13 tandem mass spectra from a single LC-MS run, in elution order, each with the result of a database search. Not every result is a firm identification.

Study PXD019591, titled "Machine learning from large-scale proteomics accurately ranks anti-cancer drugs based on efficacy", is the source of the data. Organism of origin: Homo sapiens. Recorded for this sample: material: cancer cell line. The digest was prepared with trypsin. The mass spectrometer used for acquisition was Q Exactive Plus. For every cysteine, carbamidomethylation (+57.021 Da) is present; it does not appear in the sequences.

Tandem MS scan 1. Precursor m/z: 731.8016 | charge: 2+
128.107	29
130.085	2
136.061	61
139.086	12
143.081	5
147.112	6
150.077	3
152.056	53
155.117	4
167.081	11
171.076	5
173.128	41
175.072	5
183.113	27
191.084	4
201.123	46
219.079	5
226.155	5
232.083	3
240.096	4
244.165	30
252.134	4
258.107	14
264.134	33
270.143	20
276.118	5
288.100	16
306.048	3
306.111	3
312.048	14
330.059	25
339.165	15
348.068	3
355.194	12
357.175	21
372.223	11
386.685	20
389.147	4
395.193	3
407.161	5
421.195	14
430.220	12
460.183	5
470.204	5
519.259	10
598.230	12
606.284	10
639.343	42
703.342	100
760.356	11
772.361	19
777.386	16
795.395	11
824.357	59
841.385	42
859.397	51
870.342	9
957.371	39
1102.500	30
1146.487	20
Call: VTSSMSS[Phospho]PSM[Oxidation]QPK, probability 0.99
Assignments:
128.107	29	?
130.085	2	y1-NH3
136.061	61	?
139.086	12	?
143.081	5	?
147.112	6	y1
150.077	3	?
152.056	53	?
155.117	4	?
167.081	11	?
171.076	5	?
173.128	41	a2
175.072	5	int. SS
183.113	27	b2-H2O
191.084	4	int. SM-CO
201.123	46	b2
219.079	5	int. SM
226.155	5	y2-H2O
232.083	3	?
240.096	4	?
244.165	30	y2
252.134	4	?
258.107	14	int. TSS-H2O
264.134	33	?
270.143	20	b3-H2O
276.118	5	int. TSS
288.100	16	int. SSM-H2O
306.048	3	?
306.111	3	int. SSM
312.048	14	?
330.059	25	?
339.165	15	?
348.068	3	?
355.194	12	y3-NH3
357.175	21	b4-H2O
372.223	11	y3
386.685	20	y7-H3PO4(2+)
389.147	4	?
395.193	3	?
407.161	5	int. TSSM
421.195	14	?
430.220	12	?
460.183	5	int. PSM[Oxidation]Q
470.204	5	?
519.259	10	y4
598.230	12	?
606.284	10	y5
639.343	42	y6-CH4SO
703.342	100	y6
760.356	11	?
772.361	19	y7-H3PO4
777.386	16	?
795.395	11	?
824.357	59	?
841.385	42	?
859.397	51	y8-H3PO4
870.342	9	y7
957.371	39	y8
1102.500	30	?
1146.487	20	?

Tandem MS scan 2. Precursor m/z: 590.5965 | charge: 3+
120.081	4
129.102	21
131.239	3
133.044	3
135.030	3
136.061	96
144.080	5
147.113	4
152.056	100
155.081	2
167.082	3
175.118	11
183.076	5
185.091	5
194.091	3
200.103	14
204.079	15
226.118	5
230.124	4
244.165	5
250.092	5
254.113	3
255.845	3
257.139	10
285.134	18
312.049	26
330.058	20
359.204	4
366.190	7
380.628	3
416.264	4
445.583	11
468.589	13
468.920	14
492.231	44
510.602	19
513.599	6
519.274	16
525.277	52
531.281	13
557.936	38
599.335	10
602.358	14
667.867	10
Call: S[Phospho]TS[Phospho]HDRVPQSVQIR, probability 0.50; or S[Phospho]T[Phospho]SHDRVPQSVQIR, probability 0.30; or ST[Phospho]S[Phospho]HDRVPQSVQIR, probability 0.10
Assignments for the first candidate:
120.081	4	?
129.102	21	?
131.239	3	?
133.044	3	?
135.030	3	?
136.061	96	?
144.080	5	?
147.113	4	?
152.056	100	?
155.081	2	?
167.082	3	?
175.118	11	y1
183.076	5	?
185.091	5	?
194.091	3	?
200.103	14	?
204.079	15	?
226.118	5	?
230.124	4	?
244.165	5	?
250.092	5	?
254.113	3	?
255.845	3	?
257.139	10	?
285.134	18	?
312.049	26	?
330.058	20	?
359.204	4	?
366.190	7	?
380.628	3	?
416.264	4	y3
445.583	11	y11(3+)
468.589	13	?
468.920	14	?
492.231	44	?
510.602	19	?
513.599	6	?
519.274	16	?
525.277	52	?
531.281	13	?
557.936	38	precursor-H3PO4(3+)
599.335	10	y10(2+)
602.358	14	y5
667.867	10	y11(2+)

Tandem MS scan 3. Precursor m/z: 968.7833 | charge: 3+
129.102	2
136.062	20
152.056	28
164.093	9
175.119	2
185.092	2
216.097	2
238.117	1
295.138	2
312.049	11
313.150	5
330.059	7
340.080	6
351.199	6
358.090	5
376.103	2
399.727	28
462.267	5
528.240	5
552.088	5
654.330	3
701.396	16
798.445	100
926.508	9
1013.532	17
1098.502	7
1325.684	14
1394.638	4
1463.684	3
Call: TKDQPDGSSLS[Phospho]PAQSPSQSQPPAASSLR, probability 0.45; or T[Phospho]KDQPDGSSLSPAQSPSQSQPPAASSLR, probability 0.15; or TKDQPDGSS[Phospho]LSPAQSPSQSQPPAASSLR, probability 0.10; or TKDQPDGSSLSPAQS[Phospho]PSQSQPPAASSLR, probability 0.10; or anything else, probability 0.20
Assignments for the first candidate:
129.102	2	?
136.062	20	?
152.056	28	?
164.093	9	?
175.119	2	y1
185.092	2	int. SP
216.097	2	int. QS
238.117	1	?
295.138	2	int. QSP-H2O
312.049	11	?
313.150	5	int. QSP
330.059	7	?
340.080	6	?
351.199	6	y7(2+)
358.090	5	?
376.103	2	?
399.727	28	y8(2+)
462.267	5	y4
528.240	5	int. PSQSQ
552.088	5	?
654.330	3	y13-H2O(2+)
701.396	16	y7
798.445	100	y8
926.508	9	y9
1013.532	17	y10
1098.502	7	b11-H3PO4
1325.684	14	y13
1394.638	4	b14-H3PO4
1463.684	3	?

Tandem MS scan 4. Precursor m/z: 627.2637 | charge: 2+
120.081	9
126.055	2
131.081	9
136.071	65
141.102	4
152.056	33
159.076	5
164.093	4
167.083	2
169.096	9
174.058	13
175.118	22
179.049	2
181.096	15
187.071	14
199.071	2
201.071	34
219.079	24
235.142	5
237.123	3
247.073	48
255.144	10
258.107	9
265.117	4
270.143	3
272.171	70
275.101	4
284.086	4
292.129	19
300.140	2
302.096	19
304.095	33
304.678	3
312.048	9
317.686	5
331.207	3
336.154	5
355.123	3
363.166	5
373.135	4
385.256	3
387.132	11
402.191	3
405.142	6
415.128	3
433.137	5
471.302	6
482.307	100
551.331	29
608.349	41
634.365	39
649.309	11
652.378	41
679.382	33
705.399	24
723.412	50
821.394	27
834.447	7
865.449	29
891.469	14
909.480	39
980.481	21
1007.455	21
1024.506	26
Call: MDGEATS[Phospho]PLPR, probability 0.99
Assignments:
120.081	9	?
126.055	2	?
131.081	9	?
136.071	65	?
141.102	4	?
152.056	33	?
159.076	5	int. GE-CO
164.093	4	?
167.083	2	?
169.096	9	?
174.058	13	?
175.118	22	y1
179.049	2	?
181.096	15	?
187.071	14	int. GE
199.071	2	?
201.071	34	?
219.079	24	a2
235.142	5	?
237.123	3	?
247.073	48	b2
255.144	10	y2-NH3
258.107	9	int. GEA
265.117	4	?
270.143	3	?
272.171	70	y2
275.101	4	?
284.086	4	int. DGE-H2O
292.129	19	?
300.140	2	?
302.096	19	int. DGE
304.095	33	b3
304.678	3	?
312.048	9	?
317.686	5	?
331.207	3	?
336.154	5	?
355.123	3	?
363.166	5	?
373.135	4	int. DGEA
385.256	3	y3
387.132	11	?
402.191	3	y7-H2O(2+)
405.142	6	a4
415.128	3	b4-H2O
433.137	5	b4
471.302	6	?
482.307	100	y4
551.331	29	y5-H3PO4
608.349	41	?
634.365	39	?
649.309	11	y5
652.378	41	y6-H3PO4
679.382	33	?
705.399	24	?
723.412	50	y7-H3PO4
821.394	27	y7
834.447	7	?
865.449	29	?
891.469	14	?
909.480	39	y9-H3PO4
980.481	21	?
1007.455	21	y9
1024.506	26	y10-H3PO4

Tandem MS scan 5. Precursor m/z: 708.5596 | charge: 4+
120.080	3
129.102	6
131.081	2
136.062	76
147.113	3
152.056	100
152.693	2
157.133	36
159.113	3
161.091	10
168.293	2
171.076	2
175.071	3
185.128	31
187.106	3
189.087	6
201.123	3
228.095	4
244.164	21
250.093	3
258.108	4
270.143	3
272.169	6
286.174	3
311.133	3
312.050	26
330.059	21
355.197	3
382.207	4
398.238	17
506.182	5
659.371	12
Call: LATSSASSQSHTFISSVESECHSS[Phospho]PK, probability 0.35; or LATSSASSQSHTFISSVESECHS[Phospho]SPK, probability 0.10; or LATSSASSQSHTFISSVES[Phospho]ECHSSPK, probability 0.10; or anything else, probability 0.45
Assignments for the first candidate:
120.080	3	imm F
129.102	6	y1-H2O
131.081	2	?
136.062	76	?
147.113	3	y1
152.056	100	?
152.693	2	?
157.133	36	a2
159.113	3	?
161.091	10	?
168.293	2	?
171.076	2	?
175.071	3	?
185.128	31	b2
187.106	3	?
189.087	6	?
201.123	3	?
228.095	4	?
244.164	21	y2
250.093	3	?
258.108	4	?
270.143	3	?
272.169	6	?
286.174	3	b3
311.133	3	?
312.050	26	?
330.059	21	?
355.197	3	b4-H2O
382.207	4	?
398.238	17	?
506.182	5	y8(2+)
659.371	12	?

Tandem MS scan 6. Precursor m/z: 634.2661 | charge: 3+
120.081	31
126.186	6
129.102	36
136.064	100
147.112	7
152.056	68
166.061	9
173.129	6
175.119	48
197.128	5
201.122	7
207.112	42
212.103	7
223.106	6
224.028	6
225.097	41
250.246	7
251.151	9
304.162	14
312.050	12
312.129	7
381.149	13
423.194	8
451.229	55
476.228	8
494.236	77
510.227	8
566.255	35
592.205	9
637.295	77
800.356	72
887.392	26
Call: SHSS[Phospho]LPPNNSYADFER, probability 0.90; or SHS[Phospho]SLPPNNSYADFER, probability 0.10
Assignments for the first candidate:
120.081	31	imm F
126.186	6	?
129.102	36	?
136.064	100	?
147.112	7	?
152.056	68	?
166.061	9	?
173.129	6	?
175.119	48	y1
197.128	5	?
201.122	7	?
207.112	42	?
212.103	7	int. PN
223.106	6	?
224.028	6	?
225.097	41	b2
250.246	7	?
251.151	9	?
304.162	14	y2
312.050	12	?
312.129	7	b3
381.149	13	b4-H3PO4
423.194	8	?
451.229	55	y3
476.228	8	?
494.236	77	b5-H3PO4
510.227	8	int. PPNNS
566.255	35	y4
592.205	9	b5
637.295	77	y5
800.356	72	y6
887.392	26	y7

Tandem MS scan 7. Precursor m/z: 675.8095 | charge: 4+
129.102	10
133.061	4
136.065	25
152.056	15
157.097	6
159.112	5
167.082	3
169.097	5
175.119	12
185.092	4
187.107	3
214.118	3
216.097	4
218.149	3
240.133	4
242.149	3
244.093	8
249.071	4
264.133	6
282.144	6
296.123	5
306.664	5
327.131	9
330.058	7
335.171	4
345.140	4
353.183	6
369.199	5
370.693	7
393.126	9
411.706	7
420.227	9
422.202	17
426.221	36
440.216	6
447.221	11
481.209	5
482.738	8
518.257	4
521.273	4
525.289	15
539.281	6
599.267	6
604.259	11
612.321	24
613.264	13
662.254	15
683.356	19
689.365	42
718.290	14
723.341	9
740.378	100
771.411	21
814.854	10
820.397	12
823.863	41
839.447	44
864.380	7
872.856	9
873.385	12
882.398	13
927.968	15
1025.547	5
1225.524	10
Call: S[Phospho]RS[Phospho]PLDKDTYPPSASVVGASVGGHR, probability 0.99
Assignments:
129.102	10	int. VG-CO
133.061	4	?
136.065	25	?
152.056	15	?
157.097	6	int. VG
159.112	5	int. SV-CO
167.082	3	int. PS-H2O
169.097	5	int. SV-H2O
175.119	12	y1
185.092	4	int. PS
187.107	3	int. SV
214.118	3	int. VGG
216.097	4	int. GAS
218.149	3	?
240.133	4	?
242.149	3	?
244.093	8	?
249.071	4	?
264.133	6	int. PPS-H2O
282.144	6	int. PPS
296.123	5	?
306.664	5	y6(2+)
327.131	9	?
330.058	7	?
335.171	4	?
345.140	4	?
353.183	6	int. PPSA
369.199	5	y3
370.693	7	y8(2+)
393.126	9	b3-H3PO4
411.706	7	?
420.227	9	y9(2+)
422.202	17	?
426.221	36	y4
440.216	6	int. PPSAS
447.221	11	?
481.209	5	b8-H3PO4(2+)
482.738	8	?
518.257	4	?
521.273	4	?
525.289	15	y5
539.281	6	int. PPSASV
599.267	6	?
604.259	11	?
612.321	24	y6
613.264	13	b10-H3PO4(2+)
662.254	15	b10(2+)
683.356	19	y7
689.365	42	y15(2+)
718.290	14	b6-H3PO4
723.341	9	?
740.378	100	y8
771.411	21	?
814.854	10	?
820.397	12	?
823.863	41	?
839.447	44	y9
864.380	7	?
872.856	9	b15-H2O(2+)
873.385	12	?
882.398	13	b16-H3PO4(2+)
927.968	15	?
1025.547	5	y11
1225.524	10	b10-H3PO4

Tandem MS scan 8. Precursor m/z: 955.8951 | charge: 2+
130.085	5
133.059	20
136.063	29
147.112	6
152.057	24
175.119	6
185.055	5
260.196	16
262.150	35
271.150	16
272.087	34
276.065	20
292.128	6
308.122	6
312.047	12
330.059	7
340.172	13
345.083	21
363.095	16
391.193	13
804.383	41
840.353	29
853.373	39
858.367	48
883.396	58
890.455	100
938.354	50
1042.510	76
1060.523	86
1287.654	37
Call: DCSYGAVTS[Phospho]PTSTLESR, probability 0.85; or DCSYGAVT[Phospho]SPTSTLESR, probability 0.10
Assignments for the first candidate:
130.085	5	?
133.059	20	?
136.063	29	?
147.112	6	?
152.057	24	?
175.119	6	y1
185.055	5	?
260.196	16	?
262.150	35	y2
271.150	16	?
272.087	34	?
276.065	20	b2
292.128	6	int. YGA
308.122	6	int. SYG
312.047	12	?
330.059	7	?
340.172	13	?
345.083	21	b3-H2O
363.095	16	b3
391.193	13	y3
804.383	41	?
840.353	29	?
853.373	39	?
858.367	48	?
883.396	58	?
890.455	100	y8
938.354	50	?
1042.510	76	?
1060.523	86	y10-H3PO4
1287.654	37	y13-H3PO4

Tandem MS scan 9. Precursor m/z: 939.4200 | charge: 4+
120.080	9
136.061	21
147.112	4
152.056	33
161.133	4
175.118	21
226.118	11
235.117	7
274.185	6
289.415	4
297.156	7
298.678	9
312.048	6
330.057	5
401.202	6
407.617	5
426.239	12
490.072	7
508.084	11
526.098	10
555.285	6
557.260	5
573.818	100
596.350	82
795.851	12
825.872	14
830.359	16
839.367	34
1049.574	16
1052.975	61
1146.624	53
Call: HPPLYSDHSPLCADSLGQEPGAASFQNDS[Phospho]PPQVR, probability 0.55; or anything else, probability 0.45
Assignments:
120.080	9	imm F
136.061	21	?
147.112	4	?
152.056	33	?
161.133	4	?
175.118	21	y1
226.118	11	int. PQ
235.117	7	b2
274.185	6	y2
289.415	4	?
297.156	7	int. PGAA
298.678	9	y5(2+)
312.048	6	?
330.057	5	?
401.202	6	?
407.617	5	?
426.239	12	?
490.072	7	?
508.084	11	?
526.098	10	?
555.285	6	?
557.260	5	b10-H2O(2+)
573.818	100	?
596.350	82	y5
795.851	12	b14(2+)
825.872	14	y15(2+)
830.359	16	b15-H2O(2+)
839.367	34	b15(2+)
1049.574	16	?
1052.975	61	b19(2+)
1146.624	53	?

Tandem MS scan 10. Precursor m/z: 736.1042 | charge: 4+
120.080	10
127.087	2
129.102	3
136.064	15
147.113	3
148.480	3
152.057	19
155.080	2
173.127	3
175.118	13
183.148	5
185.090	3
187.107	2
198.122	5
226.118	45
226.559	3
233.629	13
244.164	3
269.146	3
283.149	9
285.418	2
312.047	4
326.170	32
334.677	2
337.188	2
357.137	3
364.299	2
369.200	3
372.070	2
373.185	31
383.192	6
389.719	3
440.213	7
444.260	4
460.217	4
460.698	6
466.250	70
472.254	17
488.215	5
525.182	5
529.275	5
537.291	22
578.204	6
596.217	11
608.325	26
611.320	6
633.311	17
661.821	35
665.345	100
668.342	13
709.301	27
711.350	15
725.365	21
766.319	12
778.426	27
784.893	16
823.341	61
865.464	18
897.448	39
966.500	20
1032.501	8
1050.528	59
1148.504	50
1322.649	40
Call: RGS[Phospho]GSALGGPLDPQFVGPSDTSLGAAPGHR, probability 0.90; or RGSGS[Phospho]ALGGPLDPQFVGPSDTSLGAAPGHR, probability 0.10
Assignments for the first candidate:
120.080	10	imm F
127.087	2	int. GP-CO
129.102	3	?
136.064	15	?
147.113	3	?
148.480	3	?
152.057	19	?
155.080	2	int. GP
173.127	3	?
175.118	13	y1
183.148	5	?
185.090	3	int. PS
187.107	2	?
198.122	5	int. PQ-CO
226.118	45	int. PQ
226.559	3	?
233.629	13	y4(2+)
244.164	3	?
269.146	3	y5(2+)
283.149	9	b3-H3PO4
285.418	2	?
312.047	4	?
326.170	32	int. PLD
334.677	2	b8-H3PO4(2+)
337.188	2	?
357.137	3	int. GPSD
364.299	2	?
369.200	3	y3
372.070	2	?
373.185	31	int. PQF
383.192	6	int. GPLD
389.719	3	y8(2+)
440.213	7	?
444.260	4	?
460.217	4	?
460.698	6	b10(2+)
466.250	70	y4
472.254	17	int. PQFV
488.215	5	int. DPQF
525.182	5	b5
529.275	5	int. PQFVG
537.291	22	y5
578.204	6	b6-H2O
596.217	11	b6
608.325	26	y6
611.320	6	b7-H3PO4
633.311	17	y13(2+)
661.821	35	y14(2+)
665.345	100	y7
668.342	13	b8-H3PO4
709.301	27	b7
711.350	15	y15(2+)
725.365	21	b9-H3PO4
766.319	12	b8
778.426	27	y8
784.893	16	y16(2+)
823.341	61	b9
865.464	18	y9
897.448	39	y18(2+)
966.500	20	y10
1032.501	8	?
1050.528	59	b12-H3PO4
1148.504	50	b12
1322.649	40	y14

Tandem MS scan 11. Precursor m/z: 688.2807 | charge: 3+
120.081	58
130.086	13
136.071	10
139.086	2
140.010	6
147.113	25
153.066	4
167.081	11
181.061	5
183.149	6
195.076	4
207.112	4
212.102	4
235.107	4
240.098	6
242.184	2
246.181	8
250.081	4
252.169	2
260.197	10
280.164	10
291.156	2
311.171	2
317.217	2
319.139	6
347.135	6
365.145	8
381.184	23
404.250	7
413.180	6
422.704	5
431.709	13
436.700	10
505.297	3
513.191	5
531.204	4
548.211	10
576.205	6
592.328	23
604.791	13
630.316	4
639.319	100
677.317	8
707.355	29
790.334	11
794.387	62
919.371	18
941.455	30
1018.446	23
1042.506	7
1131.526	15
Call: ESS[Phospho]PLYS[Phospho]PTFSDSTSAVK, probability 0.75; or ES[Phospho]SPLYS[Phospho]PTFSDSTSAVK, probability 0.20
Assignments for the first candidate:
120.081	58	imm F
130.086	13	y1-NH3
136.071	10	?
139.086	2	?
140.010	6	?
147.113	25	y1
153.066	4	?
167.081	11	?
181.061	5	?
183.149	6	?
195.076	4	?
207.112	4	int. FS-CO
212.102	4	?
235.107	4	int. FS
240.098	6	?
242.184	2	?
246.181	8	y2
250.081	4	?
252.169	2	?
260.197	10	?
280.164	10	?
291.156	2	?
311.171	2	?
317.217	2	y3
319.139	6	?
347.135	6	?
365.145	8	?
381.184	23	?
404.250	7	y4
413.180	6	?
422.704	5	?
431.709	13	?
436.700	10	?
505.297	3	y5
513.191	5	?
531.204	4	?
548.211	10	?
576.205	6	b5-H2O
592.328	23	y6
604.791	13	y12-H3PO4(2+)
630.316	4	?
639.319	100	?
677.317	8	?
707.355	29	y7
790.334	11	?
794.387	62	y8
919.371	18	?
941.455	30	y9
1018.446	23	?
1042.506	7	y10
1131.526	15	?

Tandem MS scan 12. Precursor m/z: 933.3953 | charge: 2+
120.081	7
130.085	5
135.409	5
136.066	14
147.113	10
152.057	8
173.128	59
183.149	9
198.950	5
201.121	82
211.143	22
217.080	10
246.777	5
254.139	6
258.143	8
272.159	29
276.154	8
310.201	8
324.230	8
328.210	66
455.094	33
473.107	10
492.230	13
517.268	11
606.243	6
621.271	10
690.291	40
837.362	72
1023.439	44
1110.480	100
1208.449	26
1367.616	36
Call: SLAESGLSWFS[Phospho]ESEEK, probability 0.99
Assignments:
120.081	7	imm F
130.085	5	y1-NH3
135.409	5	?
136.066	14	?
147.113	10	y1
152.057	8	?
173.128	59	a2
183.149	9	?
198.950	5	?
201.121	82	b2
211.143	22	?
217.080	10	int. ES
246.777	5	?
254.139	6	?
258.143	8	y2-H2O
272.159	29	b3
276.154	8	y2
310.201	8	?
324.230	8	?
328.210	66	?
455.094	33	?
473.107	10	?
492.230	13	y4
517.268	11	?
606.243	6	?
621.271	10	y5
690.291	40	y6-H3PO4
837.362	72	y7-H3PO4
1023.439	44	y8-H3PO4
1110.480	100	y9-H3PO4
1208.449	26	y9
1367.616	36	y12-H3PO4

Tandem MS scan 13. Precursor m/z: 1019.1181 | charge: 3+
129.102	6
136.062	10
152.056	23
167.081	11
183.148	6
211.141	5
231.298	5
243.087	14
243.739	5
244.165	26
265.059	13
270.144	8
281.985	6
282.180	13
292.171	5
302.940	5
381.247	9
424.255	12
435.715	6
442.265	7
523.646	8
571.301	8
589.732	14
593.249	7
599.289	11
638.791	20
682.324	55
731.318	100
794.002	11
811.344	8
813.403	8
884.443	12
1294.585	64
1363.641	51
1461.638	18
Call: SLS[Phospho]PEDAESLSVLSVPS[Phospho]PDTANQEPTPK, probability 0.45; or S[Phospho]LSPEDAESLSVLSVPS[Phospho]PDTANQEPTPK, probability 0.25; or SLSPEDAESLS[Phospho]VLSVPS[Phospho]PDTANQEPTPK, probability 0.05; or SLSPEDAES[Phospho]LSVLSVPS[Phospho]PDTANQEPTPK, probability 0.05; or anything else, probability 0.20
Assignments for the first candidate:
129.102	6	y1-H2O
136.062	10	?
152.056	23	?
167.081	11	?
183.148	6	?
211.141	5	?
231.298	5	?
243.087	14	?
243.739	5	?
244.165	26	y2
265.059	13	int. S[Phospho]P
270.144	8	b3-H3PO4
281.985	6	?
282.180	13	?
292.171	5	?
302.940	5	?
381.247	9	?
424.255	12	y4-H2O
435.715	6	?
442.265	7	y4
523.646	8	?
571.301	8	y5
589.732	14	?
593.249	7	?
599.289	11	y11(2+)
638.791	20	?
682.324	55	y13-H3PO4(2+)
731.318	100	y13(2+)
794.002	11	?
811.344	8	b8-H3PO4
813.403	8	y7
884.443	12	y8
1294.585	64	?
1363.641	51	y13-H3PO4
1461.638	18	y13